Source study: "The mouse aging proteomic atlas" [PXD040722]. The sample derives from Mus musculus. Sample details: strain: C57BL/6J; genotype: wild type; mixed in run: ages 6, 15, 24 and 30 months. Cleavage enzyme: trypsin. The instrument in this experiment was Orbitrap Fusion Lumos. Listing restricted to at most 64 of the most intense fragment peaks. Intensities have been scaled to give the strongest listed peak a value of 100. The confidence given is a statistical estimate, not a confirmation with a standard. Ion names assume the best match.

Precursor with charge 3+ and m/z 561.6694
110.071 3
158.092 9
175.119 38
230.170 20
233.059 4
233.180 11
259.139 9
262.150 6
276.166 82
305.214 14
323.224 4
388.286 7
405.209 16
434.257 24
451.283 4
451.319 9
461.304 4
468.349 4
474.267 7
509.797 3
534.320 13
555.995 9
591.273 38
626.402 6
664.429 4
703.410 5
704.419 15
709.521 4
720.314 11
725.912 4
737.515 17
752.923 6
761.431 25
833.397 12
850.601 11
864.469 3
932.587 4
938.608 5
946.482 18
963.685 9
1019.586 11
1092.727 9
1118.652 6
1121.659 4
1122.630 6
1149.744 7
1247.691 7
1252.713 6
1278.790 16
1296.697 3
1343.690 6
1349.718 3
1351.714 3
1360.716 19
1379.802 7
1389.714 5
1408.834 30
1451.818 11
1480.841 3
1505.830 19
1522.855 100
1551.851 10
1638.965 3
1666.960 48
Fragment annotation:
y1-NH3: 158.092
y1: 175.119
y2-NH3: 259.139
y2: 276.166
tag ion: 305.214
y3: 405.209
precursor-NH3+++: 555.995
y5: 591.273
b7++: 704.419
a1: 709.521
y6: 720.314
b1: 737.515
y7: 833.397
b2: 850.601
y8: 946.482
b3: 963.685
b4: 1092.727
b5: 1149.744
b6: 1278.790
Candidates, best first: {"(+304.21)-K(+304.21)LLEGEETR": "confident"}
Formula: C61[13C]14H129N15[15N]4O23
Observed mass: 1681.986 Da